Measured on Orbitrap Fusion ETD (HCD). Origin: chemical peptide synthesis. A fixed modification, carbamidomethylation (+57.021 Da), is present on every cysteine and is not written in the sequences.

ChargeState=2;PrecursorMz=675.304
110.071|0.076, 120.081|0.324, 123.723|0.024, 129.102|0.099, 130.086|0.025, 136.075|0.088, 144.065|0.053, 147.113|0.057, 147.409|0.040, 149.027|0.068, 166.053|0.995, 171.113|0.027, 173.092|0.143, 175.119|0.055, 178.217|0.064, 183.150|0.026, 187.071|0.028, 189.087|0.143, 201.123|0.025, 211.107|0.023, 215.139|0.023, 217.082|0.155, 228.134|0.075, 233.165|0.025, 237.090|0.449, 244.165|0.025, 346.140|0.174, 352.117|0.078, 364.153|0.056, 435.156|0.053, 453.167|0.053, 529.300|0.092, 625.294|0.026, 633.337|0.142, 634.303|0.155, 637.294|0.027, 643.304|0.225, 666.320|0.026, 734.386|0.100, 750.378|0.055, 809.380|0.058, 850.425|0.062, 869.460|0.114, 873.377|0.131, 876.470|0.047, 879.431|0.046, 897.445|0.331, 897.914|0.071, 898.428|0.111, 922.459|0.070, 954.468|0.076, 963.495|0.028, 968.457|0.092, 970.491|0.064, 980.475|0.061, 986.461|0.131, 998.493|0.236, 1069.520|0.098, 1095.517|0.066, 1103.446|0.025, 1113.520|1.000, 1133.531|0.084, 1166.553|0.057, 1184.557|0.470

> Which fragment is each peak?
y1 +M[+15.9949] = 166.053 | y2 +A = 237.090 | y3 +D = 352.117 | y4 +T = 453.167 | y7 +RTY = 873.377 | y8 +L = 986.461 | y9 +F = 1133.531 | b2 +DT = 217.082 | b3 +F = 364.153 | b5 +LR = 633.337 | b6 +T = 734.386 | b7 +Y = 897.445 | b8 +T = 998.493 | b9 +D = 1113.520 | b10 +A = 1184.557 | y2-64 = 173.092 | y4-18 = 435.156 | y7-64 = 809.380 | y8-64 = 922.459 | y8-18 = 968.457 | y9-64 = 1069.520 | b3-18 = 346.140 | b7-18 = 879.431 | b8-18 = 980.475 | b9-18 = 1095.517 | b10-18 = 1166.553 | a2 = 189.087 | a7 = 869.460 | a8 = 970.491 | precursor-64^2 = 643.304 | int. DA = 187.071 | immonium F = 120.081 | immonium Y = 136.075

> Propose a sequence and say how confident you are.
DTFLRTYTDAM[+15.9949]
Confidence in the match: 0.99

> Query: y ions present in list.
y1, y2, y3, y4, y7, y8 and y9.